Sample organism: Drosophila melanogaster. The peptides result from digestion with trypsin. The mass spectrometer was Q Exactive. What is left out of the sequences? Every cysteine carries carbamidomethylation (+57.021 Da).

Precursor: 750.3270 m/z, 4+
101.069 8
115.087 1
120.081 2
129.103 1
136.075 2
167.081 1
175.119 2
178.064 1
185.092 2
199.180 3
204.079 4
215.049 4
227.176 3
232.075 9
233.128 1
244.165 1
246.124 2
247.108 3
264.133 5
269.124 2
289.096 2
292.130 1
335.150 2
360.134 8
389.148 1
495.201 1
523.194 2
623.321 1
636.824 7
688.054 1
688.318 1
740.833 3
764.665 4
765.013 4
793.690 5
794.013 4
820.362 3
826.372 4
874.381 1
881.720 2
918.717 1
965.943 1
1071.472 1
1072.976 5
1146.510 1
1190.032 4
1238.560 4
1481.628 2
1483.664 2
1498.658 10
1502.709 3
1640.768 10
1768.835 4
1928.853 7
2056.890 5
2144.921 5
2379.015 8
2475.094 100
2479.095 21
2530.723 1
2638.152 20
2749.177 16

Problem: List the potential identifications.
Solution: ACQYPSFSECQHEELNTSRPIECR, 0.99

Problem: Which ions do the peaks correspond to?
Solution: 101.07 [immonium Q], 120.08 [immonium F], 136.08 [immonium Y], 175.12 [y1], 204.08 [a2], 232.08 [b2], 335.15 [y2], 360.13 [b3], 495.20 [a4], 523.19 [b4], 623.32 [y10^2+], 764.67 [y18^3+], 793.69 [y19^3+], 1072.98 [y17^2+], 1146.51 [y18^2+], 1190.03 [y19^2+], 1238.56 [y20^2+], 1640.77 [y13], 1768.84 [y14], 1928.85 [y15], 2144.92 [y17], 2379.02 [y19], 2749.18 [y22-H2O]

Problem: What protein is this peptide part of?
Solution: GH02210p (CG12860, Q6NNX6), residues 288 to 311 (not unique: other genes encoding it, 1).